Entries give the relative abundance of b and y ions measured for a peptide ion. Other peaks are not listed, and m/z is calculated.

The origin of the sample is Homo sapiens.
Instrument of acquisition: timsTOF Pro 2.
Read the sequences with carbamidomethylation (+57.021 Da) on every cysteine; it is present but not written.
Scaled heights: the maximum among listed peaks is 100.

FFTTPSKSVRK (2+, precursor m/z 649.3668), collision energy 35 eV
402.282,35 (y3)
489.314,15 (y4)
497.239,100 (b4)
704.441,32 (y6)
801.494,38 (y7)
902.542,36 (y8)
1003.589,35 (y9)

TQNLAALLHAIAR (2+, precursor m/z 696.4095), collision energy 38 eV
230.114,22 (b2)
344.156,59 (b3)
359.240,7 (y3)
430.277,50 (y4)
457.241,24 (b4)
528.278,21 (b5)
567.336,100 (y5)
599.315,20 (b6)
680.420,33 (y6)
712.399,20 (b7)
793.504,62 (y7)
864.541,37 (y8)
935.578,93 (y9)
1048.663,22 (y10)
1146.663,20 (b11)
1162.705,29 (y11)

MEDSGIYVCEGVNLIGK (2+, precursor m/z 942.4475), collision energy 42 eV
376.117,54 (b3)
520.171,100 (b5)
544.345,42 (y5)
633.255,29 (b6)
643.414,36 (y6)
700.435,13 (y7)
796.318,62 (b7)
829.478,33 (y8)
895.387,66 (b8)
989.508,79 (y9)
1088.577,16 (y10)
1251.640,53 (y11)
1364.724,53 (y12)
1623.805,14 (y15)

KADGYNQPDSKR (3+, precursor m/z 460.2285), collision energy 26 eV
301.666,21 (y5++)
325.151,40 (b6++)
372.188,53 (b4)
390.246,100 (y3)
505.273,13 (y4)
535.251,24 (b5)
602.326,69 (y5)
625.792,28 (y11++)
649.294,47 (b6)

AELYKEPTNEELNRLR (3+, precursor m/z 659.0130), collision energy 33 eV
314.171,65 (b3)
336.219,74 (y5++)
572.807,49 (y9++)
621.333,89 (y10++)
685.855,100 (y11++)
734.372,11 (b6)
749.902,56 (y12++)
831.425,49 (b7)
831.434,47 (y13++)
844.418,34 (b14++)
887.976,55 (y14++)
1144.607,30 (y9)

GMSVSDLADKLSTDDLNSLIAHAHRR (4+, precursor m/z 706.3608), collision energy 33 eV
276.101,44 (b3)
338.691,35 (y5++)
375.170,50 (b4)
487.294,64 (y8++)
530.810,30 (y9++)
587.831,62 (y10++)
644.373,65 (y11++)
701.887,12 (y12++)
747.412,26 (y6)
759.400,42 (y13++)
809.924,70 (y14++)
853.440,100 (y15++)
860.496,30 (y7)
909.982,39 (y16++)
974.030,14 (y17++)
1031.543,38 (y18++)
1067.062,14 (y19++)
1123.604,13 (y20++)
1224.633,46 (y22++)
1287.739,14 (y11)

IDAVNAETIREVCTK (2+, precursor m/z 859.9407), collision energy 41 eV
300.155,100 (b3)
399.224,29 (b4)
408.191,76 (y3)
507.260,22 (y4)
584.304,11 (b6)
636.302,13 (y5)
713.346,23 (b7)
792.403,43 (y6)
905.487,11 (y7)
1006.535,25 (y8)
1083.579,45 (b10)
1135.578,12 (y9)
1206.615,28 (y10)
1212.622,13 (b11)
1311.690,48 (b12)
1320.658,11 (y11)
1419.726,29 (y12)
1471.721,12 (b13)

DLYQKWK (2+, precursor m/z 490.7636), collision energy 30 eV
229.118,63 (b2)
333.192,71 (y2)
392.182,42 (b3)
461.287,100 (y3)
589.346,51 (y4)
752.409,73 (y5)
834.414,78 (b6)

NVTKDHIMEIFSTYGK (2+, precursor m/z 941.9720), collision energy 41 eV
315.166,35 (b3)
367.198,60 (y3)
468.245,34 (y4)
555.277,81 (y5)
558.288,31 (b5)
695.347,63 (b6)
702.346,60 (y6)
808.431,31 (b7)
815.430,65 (y7)
939.472,16 (b8)
944.472,40 (y8)
1068.514,68 (b9)
1075.513,29 (y9)
1181.598,18 (b10)
1188.597,43 (y10)
1325.656,100 (y11)
1328.667,43 (b11)
1568.778,15 (y13)
1669.825,29 (y14)